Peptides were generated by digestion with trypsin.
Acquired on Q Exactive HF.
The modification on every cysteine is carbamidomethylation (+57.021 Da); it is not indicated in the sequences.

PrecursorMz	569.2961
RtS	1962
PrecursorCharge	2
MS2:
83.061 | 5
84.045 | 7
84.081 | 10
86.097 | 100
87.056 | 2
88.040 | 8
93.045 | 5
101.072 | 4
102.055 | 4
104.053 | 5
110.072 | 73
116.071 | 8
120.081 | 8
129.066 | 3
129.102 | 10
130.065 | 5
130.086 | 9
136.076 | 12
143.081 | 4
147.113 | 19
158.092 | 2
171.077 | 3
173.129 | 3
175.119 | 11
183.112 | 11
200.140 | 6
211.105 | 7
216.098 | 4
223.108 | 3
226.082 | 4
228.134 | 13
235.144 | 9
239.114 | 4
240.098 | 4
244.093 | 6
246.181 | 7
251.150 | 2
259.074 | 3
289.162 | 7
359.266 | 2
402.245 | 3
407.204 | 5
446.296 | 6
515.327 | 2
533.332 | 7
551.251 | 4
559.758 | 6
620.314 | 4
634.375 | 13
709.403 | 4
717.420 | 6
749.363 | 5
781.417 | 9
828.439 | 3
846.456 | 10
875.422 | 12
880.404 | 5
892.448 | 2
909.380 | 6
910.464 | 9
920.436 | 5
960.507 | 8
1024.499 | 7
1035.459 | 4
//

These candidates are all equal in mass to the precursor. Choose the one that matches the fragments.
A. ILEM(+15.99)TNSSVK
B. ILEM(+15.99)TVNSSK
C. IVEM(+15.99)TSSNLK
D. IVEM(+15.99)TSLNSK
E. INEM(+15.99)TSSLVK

E, peptide INEM(+15.99)TSSLVK. b and y ion matches: 3 for A, 2 for B, 2 for C, 2 for D and 10 for E.

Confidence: 99%
Fragment ions:
* 147.113 = y1
* 246.181 = y2
* 359.266 = y3
* 446.296 = y4
* 533.332 = y5
* 634.375 = y6
* 781.417 = y7
* 910.464 = y8
* 1024.499 = y9
* 228.134 = b2
* 129.102 = y1-H2O
* 130.086 = y1-NH3
* 515.327 = y5-H2O
* 846.456 = y8-CH4SO
* 892.448 = y8-H2O
* 211.105 = b2-NH3
* 200.140 = a2
* 84.045 = E-H2O immonium
* 84.081 = K-NH3 immonium
* 86.097 = L/I immonium
* 87.056 = N immonium
* 102.055 = E immonium
* 104.053 = M immonium